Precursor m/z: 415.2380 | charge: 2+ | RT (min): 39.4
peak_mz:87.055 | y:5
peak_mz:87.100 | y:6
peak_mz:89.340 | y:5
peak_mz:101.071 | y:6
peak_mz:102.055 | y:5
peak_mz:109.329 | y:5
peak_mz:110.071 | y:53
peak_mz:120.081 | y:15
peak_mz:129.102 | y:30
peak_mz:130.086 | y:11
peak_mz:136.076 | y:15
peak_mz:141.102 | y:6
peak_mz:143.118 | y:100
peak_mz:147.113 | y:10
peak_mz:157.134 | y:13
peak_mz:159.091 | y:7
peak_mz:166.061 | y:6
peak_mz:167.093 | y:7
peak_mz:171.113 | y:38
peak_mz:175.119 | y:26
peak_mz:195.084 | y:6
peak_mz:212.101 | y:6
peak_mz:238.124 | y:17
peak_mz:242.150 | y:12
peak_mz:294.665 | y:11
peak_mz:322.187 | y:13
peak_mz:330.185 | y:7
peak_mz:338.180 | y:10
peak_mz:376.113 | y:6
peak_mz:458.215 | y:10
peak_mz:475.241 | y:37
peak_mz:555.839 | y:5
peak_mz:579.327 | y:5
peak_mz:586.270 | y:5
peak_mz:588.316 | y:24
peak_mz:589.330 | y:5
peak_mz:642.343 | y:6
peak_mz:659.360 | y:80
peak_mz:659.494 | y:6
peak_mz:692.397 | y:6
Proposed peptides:
1) AVAIHYR [confident]
Calculated mass: 828.4606 Da; Precursor error: +1.0 ppm; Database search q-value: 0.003; Species: Cupriavidus metallidurans; Precursor neutral mass: 828.461 Da; Stretches of unproven order: A1-V2
Matched peaks:
peak_mz:87.055 | y:5 | assignment:?
peak_mz:87.100 | y:6 | assignment:?
peak_mz:89.340 | y:5 | assignment:?
peak_mz:101.071 | y:6 | assignment:?
peak_mz:102.055 | y:5 | assignment:?
peak_mz:109.329 | y:5 | assignment:?
peak_mz:110.071 | y:53 | assignment:immonium H
peak_mz:120.081 | y:15 | assignment:?
peak_mz:129.102 | y:30 | assignment:?
peak_mz:130.086 | y:11 | assignment:?
peak_mz:136.076 | y:15 | assignment:immonium Y
peak_mz:141.102 | y:6 | assignment:?
peak_mz:143.118 | y:100 | assignment:a(2)
peak_mz:147.113 | y:10 | assignment:?
peak_mz:157.134 | y:13 | assignment:?
peak_mz:159.091 | y:7 | assignment:?
peak_mz:166.061 | y:6 | assignment:?
peak_mz:167.093 | y:7 | assignment:?
peak_mz:171.113 | y:38 | assignment:b(2)
peak_mz:175.119 | y:26 | assignment:y(1)
peak_mz:195.084 | y:6 | assignment:?
peak_mz:212.101 | y:6 | assignment:?
peak_mz:238.124 | y:17 | assignment:?
peak_mz:242.150 | y:12 | assignment:b(3)
peak_mz:294.665 | y:11 | assignment:y(4)^2
peak_mz:322.187 | y:13 | assignment:AIH internal
peak_mz:330.185 | y:7 | assignment:y(5)^2
peak_mz:338.180 | y:10 | assignment:y(2)
peak_mz:376.113 | y:6 | assignment:?
peak_mz:458.215 | y:10 | assignment:y(3)-NH3
peak_mz:475.241 | y:37 | assignment:y(3)
peak_mz:555.839 | y:5 | assignment:?
peak_mz:579.327 | y:5 | assignment:?
peak_mz:586.270 | y:5 | assignment:?
peak_mz:588.316 | y:24 | assignment:y(4)
peak_mz:589.330 | y:5 | assignment:?
peak_mz:642.343 | y:6 | assignment:y(5)-NH3
peak_mz:659.360 | y:80 | assignment:y(5)
peak_mz:659.494 | y:6 | assignment:?
peak_mz:692.397 | y:6 | assignment:?

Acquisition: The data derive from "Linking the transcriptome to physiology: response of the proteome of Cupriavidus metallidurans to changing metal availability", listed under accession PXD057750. The biological source of the sample is Cupriavidus metallidurans CH34. Conditions of this sample: medium: Tris-buffered mineral salt medium with sodium gluconate. Enzyme: trypsin. Measured on Orbitrap Exploris 480 (HCD).